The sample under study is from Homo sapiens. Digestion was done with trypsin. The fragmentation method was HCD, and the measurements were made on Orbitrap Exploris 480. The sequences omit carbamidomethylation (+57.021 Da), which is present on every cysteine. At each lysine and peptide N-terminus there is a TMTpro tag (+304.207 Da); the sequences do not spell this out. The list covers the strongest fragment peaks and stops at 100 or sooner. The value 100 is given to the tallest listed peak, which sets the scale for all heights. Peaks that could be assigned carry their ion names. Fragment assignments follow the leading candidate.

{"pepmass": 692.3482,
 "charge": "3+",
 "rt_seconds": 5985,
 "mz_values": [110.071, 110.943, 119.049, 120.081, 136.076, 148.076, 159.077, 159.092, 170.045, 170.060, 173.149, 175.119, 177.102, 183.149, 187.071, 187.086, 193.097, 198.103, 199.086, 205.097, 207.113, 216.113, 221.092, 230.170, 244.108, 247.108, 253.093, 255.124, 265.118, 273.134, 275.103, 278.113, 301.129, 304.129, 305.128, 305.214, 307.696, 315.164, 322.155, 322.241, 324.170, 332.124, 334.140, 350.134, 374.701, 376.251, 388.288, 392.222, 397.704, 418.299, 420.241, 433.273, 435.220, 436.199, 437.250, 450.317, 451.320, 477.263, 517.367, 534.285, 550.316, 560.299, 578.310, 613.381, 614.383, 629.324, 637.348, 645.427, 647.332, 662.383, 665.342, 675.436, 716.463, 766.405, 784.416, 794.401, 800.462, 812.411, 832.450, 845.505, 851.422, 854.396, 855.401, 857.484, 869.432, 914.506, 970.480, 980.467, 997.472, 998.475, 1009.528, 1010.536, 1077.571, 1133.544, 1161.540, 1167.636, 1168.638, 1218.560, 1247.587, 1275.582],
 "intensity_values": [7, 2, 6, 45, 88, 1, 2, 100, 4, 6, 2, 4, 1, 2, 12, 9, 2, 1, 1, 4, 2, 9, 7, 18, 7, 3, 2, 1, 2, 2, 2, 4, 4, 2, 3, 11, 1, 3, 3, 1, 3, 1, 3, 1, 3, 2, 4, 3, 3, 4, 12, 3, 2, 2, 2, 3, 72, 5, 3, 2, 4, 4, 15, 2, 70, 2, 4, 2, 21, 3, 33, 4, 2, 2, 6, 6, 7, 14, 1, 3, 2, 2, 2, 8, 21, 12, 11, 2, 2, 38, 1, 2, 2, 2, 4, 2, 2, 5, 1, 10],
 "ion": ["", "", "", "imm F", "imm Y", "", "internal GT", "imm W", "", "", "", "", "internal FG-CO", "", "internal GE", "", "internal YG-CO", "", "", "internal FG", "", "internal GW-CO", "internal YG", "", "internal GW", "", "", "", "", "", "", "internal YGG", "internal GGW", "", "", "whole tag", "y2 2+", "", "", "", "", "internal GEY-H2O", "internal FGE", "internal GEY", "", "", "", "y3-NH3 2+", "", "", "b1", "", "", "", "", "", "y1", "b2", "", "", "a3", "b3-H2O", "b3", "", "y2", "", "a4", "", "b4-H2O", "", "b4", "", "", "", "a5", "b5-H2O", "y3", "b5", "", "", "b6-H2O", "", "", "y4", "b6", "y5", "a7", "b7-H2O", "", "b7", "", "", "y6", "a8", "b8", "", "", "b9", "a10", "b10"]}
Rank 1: DGTSFGEYGGWYK (prob. 0.99)
Mods: only the fixed ones
Monoisotopic mass: 2074.0293 Da
Precursor mass error: -3.1 ppm
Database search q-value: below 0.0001
Protein match: Kinesin light chain 1 (KLC1, Q07866)
Species: Homo sapiens
Observed mass: 2074.023 Da
Residues the ladder does not order: none
Further peaks fit a co-eluting peptide: LVQAEYWHDPIKEDVYR/4 at m/z 693.13, with y1 175.119, y3 437.250, b2 517.367, b3 645.427, b4 716.463, b5 845.505